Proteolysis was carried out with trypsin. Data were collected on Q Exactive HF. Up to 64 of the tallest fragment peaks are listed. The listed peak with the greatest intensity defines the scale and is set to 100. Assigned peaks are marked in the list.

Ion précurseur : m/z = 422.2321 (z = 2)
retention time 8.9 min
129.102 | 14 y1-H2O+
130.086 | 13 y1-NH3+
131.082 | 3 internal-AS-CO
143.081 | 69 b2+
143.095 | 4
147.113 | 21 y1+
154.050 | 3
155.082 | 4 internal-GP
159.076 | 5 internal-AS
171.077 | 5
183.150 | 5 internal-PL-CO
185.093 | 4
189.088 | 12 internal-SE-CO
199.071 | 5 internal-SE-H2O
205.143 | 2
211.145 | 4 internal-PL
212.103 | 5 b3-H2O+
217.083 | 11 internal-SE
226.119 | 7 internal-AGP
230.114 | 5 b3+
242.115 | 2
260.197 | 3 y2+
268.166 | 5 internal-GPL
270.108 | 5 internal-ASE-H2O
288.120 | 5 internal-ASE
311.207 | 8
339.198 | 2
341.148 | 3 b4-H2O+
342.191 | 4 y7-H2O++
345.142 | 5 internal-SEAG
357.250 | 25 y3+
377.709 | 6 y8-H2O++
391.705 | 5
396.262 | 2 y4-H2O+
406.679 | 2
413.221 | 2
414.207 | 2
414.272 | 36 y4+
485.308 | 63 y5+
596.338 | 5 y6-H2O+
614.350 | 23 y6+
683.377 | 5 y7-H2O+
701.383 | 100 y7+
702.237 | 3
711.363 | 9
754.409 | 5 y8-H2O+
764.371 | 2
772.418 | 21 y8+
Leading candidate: AASEAGPLK
Match confidence: 99%
Could also be: none in contention
Mods: none
Matched intensity: 90%
Precursor neutral mass: 842.450 Da
Order not fixed by the main ion series: none